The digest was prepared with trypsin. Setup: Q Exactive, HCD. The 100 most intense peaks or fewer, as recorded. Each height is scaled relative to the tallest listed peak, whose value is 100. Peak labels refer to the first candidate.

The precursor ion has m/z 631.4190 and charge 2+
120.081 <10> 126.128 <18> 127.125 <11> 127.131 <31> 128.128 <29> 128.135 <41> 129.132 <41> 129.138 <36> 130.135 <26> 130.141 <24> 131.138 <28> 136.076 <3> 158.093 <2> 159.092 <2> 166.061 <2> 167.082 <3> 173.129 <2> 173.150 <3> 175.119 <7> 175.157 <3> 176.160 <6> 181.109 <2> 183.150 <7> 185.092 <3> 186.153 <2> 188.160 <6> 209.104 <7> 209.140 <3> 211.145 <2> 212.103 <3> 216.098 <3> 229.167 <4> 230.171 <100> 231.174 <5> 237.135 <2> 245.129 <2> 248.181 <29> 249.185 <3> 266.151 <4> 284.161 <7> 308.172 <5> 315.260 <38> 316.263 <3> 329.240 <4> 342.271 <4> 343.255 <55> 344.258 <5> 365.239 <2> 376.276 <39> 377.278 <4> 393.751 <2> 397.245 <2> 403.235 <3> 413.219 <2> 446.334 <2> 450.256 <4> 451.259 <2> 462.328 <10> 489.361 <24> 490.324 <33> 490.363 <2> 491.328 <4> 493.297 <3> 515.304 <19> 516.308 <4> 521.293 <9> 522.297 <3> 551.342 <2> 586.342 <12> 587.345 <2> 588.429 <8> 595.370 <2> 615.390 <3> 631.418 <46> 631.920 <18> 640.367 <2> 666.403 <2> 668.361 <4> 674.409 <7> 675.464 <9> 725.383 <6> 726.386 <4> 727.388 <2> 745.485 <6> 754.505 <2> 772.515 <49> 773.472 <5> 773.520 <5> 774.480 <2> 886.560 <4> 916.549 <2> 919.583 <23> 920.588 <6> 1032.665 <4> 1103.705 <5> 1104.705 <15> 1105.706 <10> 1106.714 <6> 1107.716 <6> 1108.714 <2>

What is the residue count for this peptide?
Residue count: 7.

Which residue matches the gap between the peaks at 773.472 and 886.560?
The observed gap, 113.088, agrees with the residue mass of leucine or isoleucine (L/I), 113.084.

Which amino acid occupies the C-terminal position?
Lysine, symbol K.

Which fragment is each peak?
120.08: imm(F)
126.13: tag reporter
127.13: tag reporter
127.13: tag reporter
128.13: tag reporter
128.14: tag reporter
129.13: tag reporter
129.14: tag reporter
130.14: tag reporter
130.14: tag reporter
131.14: tag reporter
167.08: internal PS-H2O
185.09: internal PS
230.17: whole tag
231.17: whole tag 13C
245.13: internal FP
266.15: internal PSV-H2O
284.16: internal PSV
315.26: a1
316.26: a1 13C
343.26: b1
344.26: b1 13C
376.28: y1
377.28: y1 13C
397.25: internal PSVI
462.33: a2
489.36: y2
490.32: b2
490.36: y2 13C
491.33: b2 13C
588.43: y3
631.42: p++
631.92: p++ 13C
674.41: b4
675.46: y4
745.49: a5
754.51: y5-H2O
772.52: y5
773.47: b5
773.52: y5 13C
774.48: b5 13C
886.56: b6
919.58: y6
920.59: y6 13C

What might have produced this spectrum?
[TMT6plex]-IFPSVIK[TMT6plex] (99%)

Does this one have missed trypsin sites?
No site was missed.

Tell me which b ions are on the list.
b1, b2, b4, b5 and b6.

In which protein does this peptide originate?
E3 ubiquitin-protein ligase UBR1 (UBR1, Q8IWV7), residues 193 to 199.

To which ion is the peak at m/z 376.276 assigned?
What appears at m/z 376.276 is y1, namely the last residue (K), charge 1+.